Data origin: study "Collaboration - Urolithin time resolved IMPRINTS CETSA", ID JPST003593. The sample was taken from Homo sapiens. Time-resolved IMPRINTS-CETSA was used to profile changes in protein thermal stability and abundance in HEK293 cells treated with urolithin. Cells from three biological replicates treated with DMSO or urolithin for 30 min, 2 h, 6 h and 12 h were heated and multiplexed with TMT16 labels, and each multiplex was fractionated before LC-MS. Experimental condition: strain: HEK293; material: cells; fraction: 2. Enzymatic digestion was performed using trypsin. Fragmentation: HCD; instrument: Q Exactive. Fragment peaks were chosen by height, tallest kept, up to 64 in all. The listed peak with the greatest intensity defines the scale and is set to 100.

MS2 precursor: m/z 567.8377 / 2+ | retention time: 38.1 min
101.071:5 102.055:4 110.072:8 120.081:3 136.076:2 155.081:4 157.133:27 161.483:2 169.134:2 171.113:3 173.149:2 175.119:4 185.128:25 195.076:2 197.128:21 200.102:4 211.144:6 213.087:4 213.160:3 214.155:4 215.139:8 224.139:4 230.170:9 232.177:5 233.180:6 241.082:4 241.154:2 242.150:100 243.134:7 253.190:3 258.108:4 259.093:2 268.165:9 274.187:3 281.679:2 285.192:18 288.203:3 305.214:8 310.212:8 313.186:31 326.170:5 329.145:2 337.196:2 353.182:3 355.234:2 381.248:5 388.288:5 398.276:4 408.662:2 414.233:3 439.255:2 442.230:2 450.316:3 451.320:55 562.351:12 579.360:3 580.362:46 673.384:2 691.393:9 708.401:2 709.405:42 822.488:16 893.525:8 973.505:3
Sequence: GALALEEK[TMTpro] (confidence 99%)
Mods: a TMTpro tag on K8
Elemental formula: C44[13C]7H88N10[15N]2O16
Backbone bonds with an ion: 5 of 7
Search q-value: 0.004
From protein: Myosin-9 (MYH9, P35579)
Species: Homo sapiens
Measured neutral mass: 1133.661 Da
Peak annotations: y1 = 451.32 | y2 = 580.36 | y3 = 709.41 | y4 = 822.49 | y5 = 893.53 | b3 = 242.15 | b4 = 313.19 | y2-H2O = 562.35 | y3-H2O = 691.39 | b3-H2O = 224.14 | a2 = 101.07 | a3 = 214.16 | a4 = 285.19 | internal AL-CO = 157.13 | internal AL = 185.13 | internal LE-CO = 215.14 | internal EE-H2O = 241.08 | internal LE = 243.13 | internal EE = 259.09 | imm. E = 102.06 | tag ion = 305.21